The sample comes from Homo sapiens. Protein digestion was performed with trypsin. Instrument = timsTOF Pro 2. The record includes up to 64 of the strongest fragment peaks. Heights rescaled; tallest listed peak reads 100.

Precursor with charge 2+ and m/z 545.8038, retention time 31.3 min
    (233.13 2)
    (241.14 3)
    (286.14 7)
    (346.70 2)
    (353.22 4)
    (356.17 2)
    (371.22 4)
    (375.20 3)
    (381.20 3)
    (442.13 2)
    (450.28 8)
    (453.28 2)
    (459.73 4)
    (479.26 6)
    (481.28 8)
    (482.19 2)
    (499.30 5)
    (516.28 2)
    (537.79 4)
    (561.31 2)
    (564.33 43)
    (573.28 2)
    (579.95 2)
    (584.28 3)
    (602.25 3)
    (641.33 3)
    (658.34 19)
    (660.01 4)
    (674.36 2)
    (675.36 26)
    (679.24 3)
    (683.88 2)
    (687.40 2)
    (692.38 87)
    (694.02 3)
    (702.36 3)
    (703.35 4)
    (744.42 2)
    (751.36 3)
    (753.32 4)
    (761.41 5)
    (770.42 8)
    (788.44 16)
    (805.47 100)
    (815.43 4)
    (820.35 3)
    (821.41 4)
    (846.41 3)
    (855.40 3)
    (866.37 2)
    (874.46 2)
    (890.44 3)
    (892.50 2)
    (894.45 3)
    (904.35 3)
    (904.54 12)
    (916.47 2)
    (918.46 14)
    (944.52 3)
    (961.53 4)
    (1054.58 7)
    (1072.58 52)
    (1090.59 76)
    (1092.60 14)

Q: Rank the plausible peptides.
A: EGVIQNFKR [near certain, 99%]

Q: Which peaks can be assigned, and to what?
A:
* 450.28 = y(3) +FKR
* 564.33 = y(4) +N
* 692.38 = y(5) +Q
* 346.70 = y(5) 2+
* 805.47 = y(6) +I
* 904.54 = y(7) +V
* 481.28 = y(8) 2+ +G
* 286.14 = b(3) +EGV
* 641.33 = b(6) +IQN
* 675.36 = y(5)-NH3
* 788.44 = y(6)-NH3
* 1090.59 = precursor

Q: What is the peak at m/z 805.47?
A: m/z 805.47, ion y(6), the last 6 residues (IQNFKR), charge 1+.

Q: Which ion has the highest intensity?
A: Peak at m/z 805.47, assigned y(6): the last 6 residues (IQNFKR), charge 1+.

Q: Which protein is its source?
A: Afadin (AFDN, P55196), residues 151 to 159.

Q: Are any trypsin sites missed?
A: The sequence shows 1: after K8.